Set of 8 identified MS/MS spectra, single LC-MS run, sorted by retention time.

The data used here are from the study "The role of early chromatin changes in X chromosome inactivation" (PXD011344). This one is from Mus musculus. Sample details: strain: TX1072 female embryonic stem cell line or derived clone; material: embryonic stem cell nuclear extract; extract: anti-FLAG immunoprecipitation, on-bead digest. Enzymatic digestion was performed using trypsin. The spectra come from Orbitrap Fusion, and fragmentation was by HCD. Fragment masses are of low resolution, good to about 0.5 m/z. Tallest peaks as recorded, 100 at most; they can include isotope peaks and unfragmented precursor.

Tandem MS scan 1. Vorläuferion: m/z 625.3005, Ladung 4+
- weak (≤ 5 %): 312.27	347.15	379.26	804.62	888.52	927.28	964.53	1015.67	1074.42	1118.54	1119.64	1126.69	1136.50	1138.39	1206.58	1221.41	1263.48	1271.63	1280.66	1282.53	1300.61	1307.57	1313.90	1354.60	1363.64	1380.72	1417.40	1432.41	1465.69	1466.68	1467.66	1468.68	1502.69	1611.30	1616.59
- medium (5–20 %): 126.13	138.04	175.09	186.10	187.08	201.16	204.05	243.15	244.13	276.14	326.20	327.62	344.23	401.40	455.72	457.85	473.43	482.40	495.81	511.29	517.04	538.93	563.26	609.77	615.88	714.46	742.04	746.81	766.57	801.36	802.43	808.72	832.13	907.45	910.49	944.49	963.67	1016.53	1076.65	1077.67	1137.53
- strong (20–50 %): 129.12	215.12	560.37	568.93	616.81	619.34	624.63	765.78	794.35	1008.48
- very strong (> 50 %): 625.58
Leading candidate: M[Oxidation]QAGEIGEMKDGVPEGTQLQAHR (0.95)
Error: +1.6 ppm; Cleavages seen: 12 of 22; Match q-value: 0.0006; Measured neutral mass: 2497.173 Da
Assigned peaks: 175.09 -> y1; 276.14 -> b2; 312.27 -> y2; 347.15 -> b3; 455.72 -> y8^2+; 482.40 -> b9^2+; 511.29 -> y4; 568.93 -> y10^2+; 609.77 -> y11-17^2+ or y11-18^2+; 742.04 -> y21^3+; 832.13 -> b8; 910.49 -> y8; 927.28 -> y17^2+; 1074.42 -> b10-17; 1076.65 -> y20^2+; 1118.54 -> y10-18; 1119.64 -> y10-17; 1136.50 -> y10; 1206.58 -> b11; 1263.48 -> b12

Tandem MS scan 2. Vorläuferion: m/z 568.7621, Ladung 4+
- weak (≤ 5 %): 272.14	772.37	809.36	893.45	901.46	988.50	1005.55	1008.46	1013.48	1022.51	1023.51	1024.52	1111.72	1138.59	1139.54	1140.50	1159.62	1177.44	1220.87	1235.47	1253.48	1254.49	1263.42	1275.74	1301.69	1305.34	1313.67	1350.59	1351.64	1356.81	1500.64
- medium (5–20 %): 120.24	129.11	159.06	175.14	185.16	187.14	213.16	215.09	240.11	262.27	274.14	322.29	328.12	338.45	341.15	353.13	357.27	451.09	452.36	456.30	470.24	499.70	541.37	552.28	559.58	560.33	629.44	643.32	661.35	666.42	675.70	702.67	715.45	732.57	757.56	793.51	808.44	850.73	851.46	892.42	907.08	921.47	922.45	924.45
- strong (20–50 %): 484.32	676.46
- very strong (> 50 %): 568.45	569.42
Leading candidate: RSQSTTFNPDDMSEPEFKR (0.99)
Error: -1.5 ppm; Cleavages seen: 10 of 18; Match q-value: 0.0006; Measured neutral mass: 2271.019 Da
Assigned peaks: 120.24 -> immonium F; 129.11 -> a1; 175.14 -> y1; 451.09 -> y11^3+; 560.33 -> b5; 643.32 -> b6-18; 661.35 -> b6; 675.70 -> y11^2+; 676.46 -> y5; 808.44 -> b7; 809.36 -> b7 isotope; 892.42 -> y7; 893.45 -> y7 isotope; 1005.55 -> y8-18; 1023.51 -> y8; 1024.52 -> y8 isotope; 1138.59 -> y9; 1139.54 -> y9 isotope; 1253.48 -> y10; 1254.49 -> y10 isotope; 1350.59 -> y11; 1351.64 -> y11 isotope

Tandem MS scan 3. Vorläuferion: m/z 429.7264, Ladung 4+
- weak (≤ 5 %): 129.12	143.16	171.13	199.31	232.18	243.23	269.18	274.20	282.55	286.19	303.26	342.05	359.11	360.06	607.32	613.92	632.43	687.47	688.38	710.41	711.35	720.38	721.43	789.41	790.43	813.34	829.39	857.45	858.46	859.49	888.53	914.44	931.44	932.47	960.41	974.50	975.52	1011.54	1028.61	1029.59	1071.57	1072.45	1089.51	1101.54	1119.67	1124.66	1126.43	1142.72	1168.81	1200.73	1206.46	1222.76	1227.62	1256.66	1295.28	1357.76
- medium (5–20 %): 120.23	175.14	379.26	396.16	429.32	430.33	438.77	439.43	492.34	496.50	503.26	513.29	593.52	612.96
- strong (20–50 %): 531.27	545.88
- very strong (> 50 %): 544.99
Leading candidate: ERASSPPDRIDIFGR (0.99)
Error: +0.8 ppm; Cleavages seen: 11 of 14; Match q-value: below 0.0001; Measured neutral mass: 1714.876 Da
Assigned peaks: 120.23 -> immonium F; 175.14 -> y1; 232.18 -> y2; 269.18 -> b2-17; 286.19 -> b2; 379.26 -> y3; 396.16 -> y10^3+; 438.77 -> y7^2+; 492.34 -> y4; 496.50 -> y8^2+; 503.26 -> a5; 513.29 -> b5-18; 531.27 -> b5; 544.99 -> y9^2+; 593.52 -> y10^2+; 607.32 -> y5; 612.96 -> b11^2+; 720.38 -> y6; 721.43 -> y6 isotope; 974.50 -> y8-17; 975.52 -> y8-17 isotope

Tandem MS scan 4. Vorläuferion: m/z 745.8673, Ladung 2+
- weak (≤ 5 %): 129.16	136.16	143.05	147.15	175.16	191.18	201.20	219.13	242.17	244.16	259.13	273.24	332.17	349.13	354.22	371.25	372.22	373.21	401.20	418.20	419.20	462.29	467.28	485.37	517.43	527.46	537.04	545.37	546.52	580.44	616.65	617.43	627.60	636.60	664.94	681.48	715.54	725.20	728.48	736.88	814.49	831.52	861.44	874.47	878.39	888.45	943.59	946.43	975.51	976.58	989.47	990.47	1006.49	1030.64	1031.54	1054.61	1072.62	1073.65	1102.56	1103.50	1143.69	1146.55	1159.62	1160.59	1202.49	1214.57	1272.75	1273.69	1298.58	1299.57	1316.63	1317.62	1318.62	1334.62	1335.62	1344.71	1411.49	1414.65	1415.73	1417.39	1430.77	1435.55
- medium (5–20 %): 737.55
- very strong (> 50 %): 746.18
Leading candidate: EELIQSMDRVDR (0.99)
Error: +0.4 ppm; Cleavages seen: 9 of 11; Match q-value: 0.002; Measured neutral mass: 1489.720 Da
Assigned peaks: 175.16 -> y1; 259.13 -> b2; 273.24 -> y2-17; 354.22 -> b3-18; 371.25 -> y3-18; 372.22 -> b3; 373.21 -> b3 isotope; 467.28 -> b4-18; 485.37 -> b4; 545.37 -> y4; 546.52 -> y4 isotope; 616.65 -> y10^2+; 681.48 -> y11^2+; 736.88 -> prec-18^2+; 814.49 -> b7-17; 831.52 -> b7; 861.44 -> y7-17; 878.39 -> y7; 946.43 -> b8; 989.47 -> y8-17; 990.47 -> y8-17 isotope; 1006.49 -> y8; 1102.56 -> b9; 1103.50 -> b9 isotope; 1214.57 -> y10-18; 1298.58 -> b11-18; 1299.57 -> b11-17; 1316.63 -> b11; 1317.62 -> b11 isotope; 1344.71 -> y11-17

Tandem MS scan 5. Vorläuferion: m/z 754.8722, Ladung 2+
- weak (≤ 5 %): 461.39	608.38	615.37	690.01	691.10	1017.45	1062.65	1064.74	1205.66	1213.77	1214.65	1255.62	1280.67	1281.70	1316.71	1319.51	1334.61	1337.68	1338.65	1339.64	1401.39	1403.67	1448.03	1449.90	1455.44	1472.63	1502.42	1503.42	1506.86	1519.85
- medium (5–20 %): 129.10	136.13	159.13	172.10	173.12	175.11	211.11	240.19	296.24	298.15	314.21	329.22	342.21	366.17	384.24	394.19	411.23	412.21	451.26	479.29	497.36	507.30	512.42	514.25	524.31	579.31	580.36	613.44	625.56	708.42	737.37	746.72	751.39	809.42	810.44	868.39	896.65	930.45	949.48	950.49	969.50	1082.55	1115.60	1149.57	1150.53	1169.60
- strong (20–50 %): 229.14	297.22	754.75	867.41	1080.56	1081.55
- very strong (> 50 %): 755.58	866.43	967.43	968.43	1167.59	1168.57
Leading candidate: GNGLSITGTEQFER (0.99)
Error: +2.1 ppm; Cleavages seen: 12 of 13; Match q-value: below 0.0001; Measured neutral mass: 1507.730 Da
Assigned peaks: 172.10 -> b2; 175.11 -> y1; 211.11 -> b3-18; 229.14 -> b3; 314.21 -> a4; 342.21 -> b4; 411.23 -> b5-18; 412.21 -> b5-17; 451.26 -> y3; 514.25 -> a6; 524.31 -> b6-18; 579.31 -> y4; 615.37 -> a7; 708.42 -> y5; 746.72 -> prec-17^2+; 809.42 -> y6; 810.44 -> y6 isotope; 866.43 -> y7; 867.41 -> y7 isotope; 930.45 -> b10; 949.48 -> y8-18; 967.43 -> y8; 968.43 -> y8 isotope; 1062.65 -> y9-18; 1080.56 -> y9; 1081.55 -> y9 isotope; 1149.57 -> y10-18; 1167.59 -> y10; 1168.57 -> y10 isotope; 1205.66 -> b12; 1280.67 -> y11; 1281.70 -> y11 isotope; 1316.71 -> b13-18; 1334.61 -> b13; 1337.68 -> y12

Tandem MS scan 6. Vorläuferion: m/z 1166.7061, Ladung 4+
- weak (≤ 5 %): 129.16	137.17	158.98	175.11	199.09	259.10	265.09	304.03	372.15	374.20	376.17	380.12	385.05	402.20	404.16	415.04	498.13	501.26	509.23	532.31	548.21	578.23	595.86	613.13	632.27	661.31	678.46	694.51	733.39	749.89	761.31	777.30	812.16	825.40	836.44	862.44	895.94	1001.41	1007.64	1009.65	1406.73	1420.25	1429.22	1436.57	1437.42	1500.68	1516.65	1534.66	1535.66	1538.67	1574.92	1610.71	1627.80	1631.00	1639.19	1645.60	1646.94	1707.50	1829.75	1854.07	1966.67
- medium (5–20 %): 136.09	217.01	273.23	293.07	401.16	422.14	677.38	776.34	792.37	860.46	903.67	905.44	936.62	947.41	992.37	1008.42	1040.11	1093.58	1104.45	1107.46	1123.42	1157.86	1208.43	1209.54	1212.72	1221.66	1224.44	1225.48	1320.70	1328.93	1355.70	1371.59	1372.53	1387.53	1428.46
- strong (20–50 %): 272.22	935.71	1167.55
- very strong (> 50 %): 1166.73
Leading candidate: KNEEMEVMEVEDEGRSGEESESESEYEEYTDSEDEM[Oxidation]EPR (0.98)
Error: -0.2 ppm; Cleavages seen: 24 of 38; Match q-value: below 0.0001; Measured neutral mass: 4662.795 Da
Assigned peaks: 136.09 -> immonium Y; 175.11 -> y1; 272.22 -> y2; 372.15 -> b3; 401.16 -> y3; 402.20 -> y3 isotope; 501.26 -> b4; 548.21 -> y4; 632.27 -> b5; 677.38 -> y5; 678.46 -> y5 isotope; 694.51 -> y11^2+; 733.39 -> a6; 761.31 -> b6; 792.37 -> y6; 825.40 -> b14^2+; 860.46 -> b7; 903.67 -> b15^2+; 1008.42 -> y8; 1040.11 -> b18^2+; 1104.45 -> b19^2+; 1123.42 -> y9; 1212.72 -> b21^2+; 1224.44 -> y10; 1225.48 -> y10 isotope; 1320.70 -> b23^2+; 1387.53 -> y11; 1428.46 -> b25^2+; 1516.65 -> y12; 1574.92 -> b27^2+; 1639.19 -> b28^2+; 1645.60 -> y13

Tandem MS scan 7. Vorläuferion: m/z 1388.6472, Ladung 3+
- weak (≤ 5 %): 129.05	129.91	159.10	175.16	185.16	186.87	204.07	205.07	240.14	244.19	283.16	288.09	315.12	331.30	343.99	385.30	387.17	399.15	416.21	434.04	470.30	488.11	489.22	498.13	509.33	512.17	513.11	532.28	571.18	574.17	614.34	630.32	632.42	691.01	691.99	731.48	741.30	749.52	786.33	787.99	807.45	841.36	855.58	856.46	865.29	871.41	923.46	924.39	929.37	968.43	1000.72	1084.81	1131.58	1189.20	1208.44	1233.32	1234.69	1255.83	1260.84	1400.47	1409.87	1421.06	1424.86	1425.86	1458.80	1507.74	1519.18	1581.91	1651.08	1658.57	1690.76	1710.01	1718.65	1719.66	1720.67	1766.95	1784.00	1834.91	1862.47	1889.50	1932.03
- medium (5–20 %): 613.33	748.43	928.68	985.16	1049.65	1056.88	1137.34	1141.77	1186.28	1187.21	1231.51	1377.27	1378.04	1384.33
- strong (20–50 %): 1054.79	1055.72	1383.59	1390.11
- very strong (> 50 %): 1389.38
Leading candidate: EAWTNKGPSYEDLYTQNVVINMDDQDDVHRPSLEGK (0.90)
Error: +0.5 ppm; Cleavages seen: 14 of 35; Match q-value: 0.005; Measured neutral mass: 4162.920 Da
Assigned peaks: 129.05 -> y1-18; 159.10 -> immonium W; 204.07 -> y2; 315.12 -> y3-18; 387.17 -> b3; 470.30 -> b4-18; 488.11 -> b4; 613.33 -> y6-17; 630.32 -> y6; 632.42 -> b11^2+; 691.01 -> y12^2+; 748.43 -> y13^2+; 786.33 -> y7; 871.41 -> y15^2+; 923.46 -> y8; 928.68 -> y16^2+; 985.16 -> y17^2+; 1137.34 -> y10; 1255.83 -> y22^2+; 1383.59 -> b24-18^2+

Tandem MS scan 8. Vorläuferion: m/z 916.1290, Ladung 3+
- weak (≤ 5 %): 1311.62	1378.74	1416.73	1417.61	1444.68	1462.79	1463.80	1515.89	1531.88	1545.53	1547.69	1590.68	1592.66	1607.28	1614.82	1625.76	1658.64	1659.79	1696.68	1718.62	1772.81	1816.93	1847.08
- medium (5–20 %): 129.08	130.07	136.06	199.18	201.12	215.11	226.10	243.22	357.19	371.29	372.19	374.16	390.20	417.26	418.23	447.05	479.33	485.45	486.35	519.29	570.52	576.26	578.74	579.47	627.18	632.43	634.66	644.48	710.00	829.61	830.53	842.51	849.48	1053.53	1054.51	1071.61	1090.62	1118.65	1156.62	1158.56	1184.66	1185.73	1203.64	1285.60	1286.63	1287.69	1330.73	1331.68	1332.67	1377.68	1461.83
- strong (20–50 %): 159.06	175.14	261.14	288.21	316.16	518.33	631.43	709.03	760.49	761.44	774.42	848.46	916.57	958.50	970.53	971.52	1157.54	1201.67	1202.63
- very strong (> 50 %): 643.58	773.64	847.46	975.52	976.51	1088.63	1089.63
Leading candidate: ATAQNKDLQWEMELLQSELTELR (0.99)
Error: +0.3 ppm; Cleavages seen: 17 of 22; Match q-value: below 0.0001; Measured neutral mass: 2745.365 Da
Assigned peaks: 159.06 -> immonium W; 175.14 -> y1; 226.10 -> b3-18; 288.21 -> y2; 316.16 -> y5^2+; 372.19 -> b4; 417.26 -> y3; 418.23 -> y3 isotope; 486.35 -> b5; 518.33 -> y4; 519.29 -> y4 isotope; 578.74 -> b10^2+; 631.43 -> y5; 632.43 -> y5 isotope; 643.58 -> b11^2+; 709.03 -> b12^2+; 760.49 -> y6; 773.64 -> b13^2+; 842.51 -> b8; 847.46 -> y7; 848.46 -> y7 isotope; 958.50 -> y8-17; 970.53 -> b9; 971.52 -> b9 isotope; 975.52 -> y8; 976.51 -> y8 isotope; 1071.61 -> y9-17; 1088.63 -> y9; 1089.63 -> y9 isotope; 1156.62 -> b10; 1184.66 -> y10-17; 1201.67 -> y10; 1285.60 -> b11; 1286.63 -> b22^2+; 1330.73 -> y11; 1331.68 -> y11 isotope; 1416.73 -> b12; 1444.68 -> y12-17; 1461.83 -> y12; 1462.79 -> y12 isotope